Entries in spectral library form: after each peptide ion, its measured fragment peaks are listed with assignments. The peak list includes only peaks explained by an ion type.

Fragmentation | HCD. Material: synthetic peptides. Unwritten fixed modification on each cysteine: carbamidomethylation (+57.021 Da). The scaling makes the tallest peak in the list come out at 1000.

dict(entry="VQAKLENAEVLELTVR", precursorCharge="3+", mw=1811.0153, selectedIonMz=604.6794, peak_list=[(173.129,429,"int TV-CO"),(175.119,700,"y1+"),(200.139,169,"a2+"),(201.123,327,"int TV"),(211.108,137,"b2-NH3+"),(215.139,291,"int LT"),(228.135,397,"b2+"),(243.134,326,"int LE"),(257.160,130,"y2-NH3+"),(274.187,144,"y2+"),(375.236,237,"y3+"),(488.319,748,"y4+"),(599.352,199,"y5-H2O+"),(617.363,877,"y5+"),(730.446,1000,"y6+"),(769.925,140,"b14++"),(829.513,474,"y7+"),(958.561,150,"y8+"),(983.515,136,"b9+")])
Estimated confidence: firm

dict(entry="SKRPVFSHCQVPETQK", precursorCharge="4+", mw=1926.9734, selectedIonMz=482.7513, peak_list=[(129.102,211,"y1-H2O+"),(147.113,95,"y1+"),(301.661,220,"y5++"),(367.189,52,"b9+++"),(376.219,119,"y3+"),(409.874,441,"b10+++"),(442.897,73,"b11+++"),(470.262,188,"b8++"),(478.496,61,"prec-NH3++++"),(478.745,71,"prec-NH3++++ M+1"),(505.266,92,"y4+"),(550.278,224,"b9++"),(571.624,55,"y14+++"),(584.302,76,"y5-H2O+"),(602.314,1000,"y5+"),(614.307,863,"b10++"),(663.841,281,"b11++"),(701.382,63,"y6+")])
Estimated confidence: firm

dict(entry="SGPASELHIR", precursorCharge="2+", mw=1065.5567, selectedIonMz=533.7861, peak_list=[(117.066,48,"a2+"),(127.087,74,"int GP-CO"),(141.102,205,"int PA-CO"),(145.061,62,"b2+"),(155.082,96,"int GP"),(169.097,165,"int PA"),(175.119,190,"y1+"),(224.103,41,"b3-H2O+"),(226.118,45,"int GPA"),(242.114,263,"b3+"),(251.150,42,"int LH"),(256.129,55,"int PAS"),(285.156,55,"a4+"),(288.203,125,"y2+"),(295.141,39,"b4-H2O+"),(313.151,45,"b4+"),(377.714,64,"y6++"),(385.171,38,"int PASE"),(408.236,51,"y3-NH3+"),(413.233,42,"y7++"),(425.262,223,"y3+"),(452.754,98,"y8-H2O++"),(461.759,341,"y8++"),(467.224,53,"int SELH"),(490.270,77,"y9++"),(538.346,333,"y4+"),(667.388,287,"y5+"),(736.412,59,"y6-H2O+"),(737.399,76,"y6-NH3+"),(754.421,1000,"y6+"),(807.449,64,"y7-H2O+"),(808.434,54,"y7-NH3+"),(825.458,698,"y7+"),(922.510,117,"y8+")])
Estimated confidence: firm